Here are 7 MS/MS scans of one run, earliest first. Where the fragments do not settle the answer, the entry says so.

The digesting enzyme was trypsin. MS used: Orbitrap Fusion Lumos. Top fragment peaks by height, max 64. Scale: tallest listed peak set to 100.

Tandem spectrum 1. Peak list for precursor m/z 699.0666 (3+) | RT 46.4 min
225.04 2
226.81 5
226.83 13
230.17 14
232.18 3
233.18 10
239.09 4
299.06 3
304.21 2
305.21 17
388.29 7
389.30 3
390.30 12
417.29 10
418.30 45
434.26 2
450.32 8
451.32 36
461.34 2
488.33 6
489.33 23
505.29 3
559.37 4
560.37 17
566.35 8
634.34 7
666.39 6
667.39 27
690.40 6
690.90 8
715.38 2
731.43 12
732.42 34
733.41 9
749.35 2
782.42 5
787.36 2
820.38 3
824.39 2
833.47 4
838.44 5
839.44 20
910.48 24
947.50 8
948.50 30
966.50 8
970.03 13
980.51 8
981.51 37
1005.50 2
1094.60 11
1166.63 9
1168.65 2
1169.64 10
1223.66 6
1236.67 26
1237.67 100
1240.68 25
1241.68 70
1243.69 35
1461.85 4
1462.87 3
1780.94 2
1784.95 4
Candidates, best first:
- [+304.2071]-EAEAGN[+0.9840]TK[+304.2071]YAK[+304.2071] 40%
Fragment annotation: 305.21 = intact tag | 434.26 = b1+ | 451.32 = y1+ | 505.29 = b2+ | 559.37 = y4++ | 634.34 = b3+ | 667.39 = y6++ | 731.43 = y8++ | 1461.85 = y8+

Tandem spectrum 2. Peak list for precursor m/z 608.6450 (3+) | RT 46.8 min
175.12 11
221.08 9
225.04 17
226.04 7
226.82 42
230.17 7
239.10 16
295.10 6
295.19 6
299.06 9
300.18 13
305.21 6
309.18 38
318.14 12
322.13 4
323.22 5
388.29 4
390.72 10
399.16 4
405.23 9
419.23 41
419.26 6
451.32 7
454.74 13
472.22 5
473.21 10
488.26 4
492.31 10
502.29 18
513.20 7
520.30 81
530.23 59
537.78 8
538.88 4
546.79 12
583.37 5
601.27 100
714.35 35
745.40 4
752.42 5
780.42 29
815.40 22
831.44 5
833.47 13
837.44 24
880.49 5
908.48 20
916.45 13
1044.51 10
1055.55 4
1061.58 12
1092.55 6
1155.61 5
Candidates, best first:
- [+304.2071]-GGTPYGATTIAGGD[-18.0106]GSR 50%
- [+304.2071]-GGTPYGATTIAGGDGS[-18.0106]R 35%
The fragments leave the site open.
Fragment annotation under the best match: 175.12 = y1+ | 305.21 = intact tag | 318.14 = int PYG | 399.16 = y4-NH3+ | 419.26 = b2+ | 473.21 = y5+ | 492.31 = a3+ | 502.29 = b3-H2O+ | 513.20 = y6-NH3+ | 520.30 = b3+ | 530.23 = y6+ | 601.27 = y7+ | 714.35 = y8+ | 780.42 = b5+ | 815.40 = y9+ | 837.44 = b6+ | 880.49 = a7+ | 908.48 = b7+ | 916.45 = y10+ | 1044.51 = y12+

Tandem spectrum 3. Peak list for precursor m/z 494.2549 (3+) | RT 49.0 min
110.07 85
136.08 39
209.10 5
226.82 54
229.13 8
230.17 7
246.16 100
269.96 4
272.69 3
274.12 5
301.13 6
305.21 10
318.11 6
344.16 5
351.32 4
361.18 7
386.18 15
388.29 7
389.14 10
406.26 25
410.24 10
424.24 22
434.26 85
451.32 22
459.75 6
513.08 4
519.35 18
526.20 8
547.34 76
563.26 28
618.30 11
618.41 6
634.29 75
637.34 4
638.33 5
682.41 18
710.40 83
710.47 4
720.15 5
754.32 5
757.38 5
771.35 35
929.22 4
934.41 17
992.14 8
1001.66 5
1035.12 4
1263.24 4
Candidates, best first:
- [+304.2071]-EIYHAW[+15.9949]DAR 90%
Theoretical neutral mass: 1479.7431 Da
Mass error: -0.2 ppm
Share of listed intensity explained: 83%
Order not shown by the fragments: A8-R9
Fragment annotation: 110.07 = immonium H | 136.08 = immonium Y | 209.10 = int HA | 229.13 = y2-NH3+ | 246.16 = y2+ | 274.12 = int AW[+15.9949] | 301.13 = int YH | 305.21 = intact tag | 318.11 = int W[+15.9949]D | 344.16 = y3-NH3+ | 361.18 = y3+ | 386.18 = y6++ | 389.14 = int AW[+15.9949]D | 406.26 = a1+ | 424.24 = b4++ | 434.26 = b1+ | 459.75 = b5++ | 519.35 = a2+ | 526.20 = int HAW[+15.9949]D | 547.34 = b2+ | 563.26 = y4+ | 618.30 = b7++ | 634.29 = y5+ | 682.41 = a3+ | 710.40 = b3+ | 754.32 = y6-NH3+ | 771.35 = y6+ | 934.41 = y7+

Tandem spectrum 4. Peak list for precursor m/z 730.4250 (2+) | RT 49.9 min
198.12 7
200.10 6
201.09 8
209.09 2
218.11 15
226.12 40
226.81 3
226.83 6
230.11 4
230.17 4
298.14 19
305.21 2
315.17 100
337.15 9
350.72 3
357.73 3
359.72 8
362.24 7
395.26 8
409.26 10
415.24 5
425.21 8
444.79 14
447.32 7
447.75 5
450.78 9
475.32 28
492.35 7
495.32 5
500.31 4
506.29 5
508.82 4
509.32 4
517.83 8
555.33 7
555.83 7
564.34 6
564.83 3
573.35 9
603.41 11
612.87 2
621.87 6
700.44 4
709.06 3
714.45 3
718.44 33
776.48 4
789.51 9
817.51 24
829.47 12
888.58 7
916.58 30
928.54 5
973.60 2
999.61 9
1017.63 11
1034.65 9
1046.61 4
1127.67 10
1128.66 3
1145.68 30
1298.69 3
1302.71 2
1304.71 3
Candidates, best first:
- GIK[+304.2071]DVVTQPQA 99%
Theoretical neutral mass: 1458.8367 Da
Mass error: -0.8 ppm
Share of listed intensity explained: 67%
Order not shown by the fragments: G1-K3, Q10-A11
Fragment annotation: 198.12 = int QP-CO | 200.10 = y2-H2O+ | 201.09 = y2-NH3+ | 218.11 = y2+ | 226.12 = int QP | 230.11 = int TQ | 298.14 = y3-NH3+ | 305.21 = intact tag | 315.17 = y3+ | 409.26 = b5++ | 425.21 = y4-H2O+ | 500.31 = b7-H2O++ | 509.32 = b7++ | 564.34 = b8-H2O++ | 564.83 = b8-NH3++ | 573.35 = b8++ | 603.41 = b3+ | 612.87 = b9-H2O++ | 621.87 = b9++ | 700.44 = b4-H2O+ | 718.44 = b4+ | 789.51 = a5+ | 817.51 = b5+ | 888.58 = a6+ | 916.58 = b6+ | 999.61 = b7-H2O+ | 1017.63 = b7+ | 1127.67 = b8-H2O+ | 1128.66 = b8-NH3+ | 1145.68 = b8+

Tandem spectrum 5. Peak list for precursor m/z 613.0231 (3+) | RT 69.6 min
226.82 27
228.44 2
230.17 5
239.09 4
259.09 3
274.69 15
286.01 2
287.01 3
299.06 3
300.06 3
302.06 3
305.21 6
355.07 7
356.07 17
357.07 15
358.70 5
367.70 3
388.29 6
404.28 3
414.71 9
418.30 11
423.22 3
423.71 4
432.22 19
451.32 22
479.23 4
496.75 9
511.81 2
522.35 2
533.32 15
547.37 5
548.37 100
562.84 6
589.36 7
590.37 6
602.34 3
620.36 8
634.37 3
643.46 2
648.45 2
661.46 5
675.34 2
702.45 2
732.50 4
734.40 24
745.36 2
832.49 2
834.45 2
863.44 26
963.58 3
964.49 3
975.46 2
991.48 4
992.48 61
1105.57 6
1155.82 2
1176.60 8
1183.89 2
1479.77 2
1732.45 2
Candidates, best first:
- [+304.2071]-IN[+0.9840]SNEELALPK[+304.2071] 99%
Theoretical neutral mass: 1836.0490 Da
Mass error: -0.8 ppm
Share of listed intensity explained: 60%
Order not shown by the fragments: none
Fragment annotation: 259.09 = int EE | 274.69 = y2++ | 305.21 = intact tag | 418.30 = b1+ | 451.32 = y1+ | 533.32 = b2+ | 548.37 = y2+ | 602.34 = b3-H2O+ | 620.36 = b3+ | 661.46 = y3+ | 732.50 = y4+ | 734.40 = b4+ | 863.44 = b5+ | 964.49 = a6+ | 975.46 = b6-NH3+ | 992.48 = b6+ | 1105.57 = b7+ | 1176.60 = b8+

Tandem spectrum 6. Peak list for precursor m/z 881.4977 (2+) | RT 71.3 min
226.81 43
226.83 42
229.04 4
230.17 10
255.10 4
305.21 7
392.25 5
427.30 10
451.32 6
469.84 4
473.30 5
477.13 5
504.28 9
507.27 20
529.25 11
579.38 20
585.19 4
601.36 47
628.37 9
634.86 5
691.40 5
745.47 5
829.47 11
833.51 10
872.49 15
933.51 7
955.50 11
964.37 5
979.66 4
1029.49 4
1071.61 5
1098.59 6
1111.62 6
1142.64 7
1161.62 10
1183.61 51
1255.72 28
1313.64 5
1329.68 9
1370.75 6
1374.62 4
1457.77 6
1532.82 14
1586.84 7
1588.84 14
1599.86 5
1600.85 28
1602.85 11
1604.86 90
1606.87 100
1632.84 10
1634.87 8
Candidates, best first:
- [+304.2071]-SDLALELDGAK[+304.2071], carrying a sodium ion in place of a proton (+21.982 Da) at an undetermined site 90%
Fragment annotation: 305.21 = intact tag | 392.25 = b1+ | 451.32 = y1+ | 507.27 = b2+ | 579.38 = y3+ | 628.37 = y9++ | 691.40 = b4+ | 829.47 = y5+ | 872.49 = p-H2O++ | 933.51 = b6+ | 1071.61 = y7+ | 1142.64 = y8+ | 1183.61 = b8+ | 1255.72 = y9+ | 1370.75 = y10+

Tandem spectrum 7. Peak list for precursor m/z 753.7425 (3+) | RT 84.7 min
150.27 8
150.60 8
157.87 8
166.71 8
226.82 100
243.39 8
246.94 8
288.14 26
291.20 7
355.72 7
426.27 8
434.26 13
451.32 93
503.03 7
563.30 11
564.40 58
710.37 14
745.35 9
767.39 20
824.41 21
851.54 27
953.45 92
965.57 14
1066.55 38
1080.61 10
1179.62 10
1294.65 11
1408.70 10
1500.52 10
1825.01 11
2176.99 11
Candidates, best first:
- [+304.2071]-EEFGGELIDGGPW[+3.9949]LK[+304.2071] 90%
Theoretical neutral mass: 2258.2080 Da
Mass error: -1.0 ppm
Share of listed intensity explained: 69%
Order not shown by the fragments: P12-W13
Fragment annotation: 288.14 = int PW[+3.9949] | 426.27 = y4++ | 434.26 = b1+ | 451.32 = y1+ | 563.30 = b2+ | 564.40 = y2+ | 710.37 = b3+ | 767.39 = b4+ | 824.41 = b5+ | 851.54 = y4+ | 953.45 = b6+ | 965.57 = y6+ | 1066.55 = b7+ | 1080.61 = y7+ | 1179.62 = b8+ | 1294.65 = b9+ | 1408.70 = b11+